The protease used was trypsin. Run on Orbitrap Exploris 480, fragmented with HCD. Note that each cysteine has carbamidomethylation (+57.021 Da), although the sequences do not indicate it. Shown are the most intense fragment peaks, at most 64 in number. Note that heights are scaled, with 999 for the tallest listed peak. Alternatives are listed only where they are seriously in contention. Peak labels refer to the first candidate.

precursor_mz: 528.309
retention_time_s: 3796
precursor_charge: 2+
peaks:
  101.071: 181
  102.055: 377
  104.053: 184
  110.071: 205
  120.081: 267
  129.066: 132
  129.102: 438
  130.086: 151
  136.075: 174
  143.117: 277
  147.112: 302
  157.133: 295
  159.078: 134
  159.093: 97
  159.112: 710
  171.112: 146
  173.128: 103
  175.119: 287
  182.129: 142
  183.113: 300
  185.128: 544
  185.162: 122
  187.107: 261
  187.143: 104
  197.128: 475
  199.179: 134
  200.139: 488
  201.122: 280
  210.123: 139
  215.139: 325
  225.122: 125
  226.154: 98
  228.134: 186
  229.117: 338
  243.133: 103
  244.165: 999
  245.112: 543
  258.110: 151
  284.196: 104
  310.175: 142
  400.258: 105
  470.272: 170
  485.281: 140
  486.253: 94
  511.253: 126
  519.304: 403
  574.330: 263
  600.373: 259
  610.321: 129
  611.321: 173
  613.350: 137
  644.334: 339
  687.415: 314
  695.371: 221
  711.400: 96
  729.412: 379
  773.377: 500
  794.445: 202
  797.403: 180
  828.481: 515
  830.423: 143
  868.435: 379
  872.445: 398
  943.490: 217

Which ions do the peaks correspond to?
244.165 y_2
828.481 y_8
200.139 a_2
129.102 y_1-H2O
519.304 p-H2O(2+)
729.412 y_7
102.055 imm(E)
147.112 y_1
600.373 y_6
695.371 b_7-H2O
794.445 b_8-H2O
228.134 b_2
101.071 a_1
130.086 y_1-NH3
310.175 b_3-NH3
210.123 b_2-H2O
400.258 y_4
226.154 y_2-H2O
711.400 y_7-H2O

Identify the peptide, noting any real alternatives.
{"QVVESLGVPK": 0.99}

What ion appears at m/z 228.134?
The ion observed at m/z 228.134 is b_2. It represents the first 2 residues (QV), charge 1+.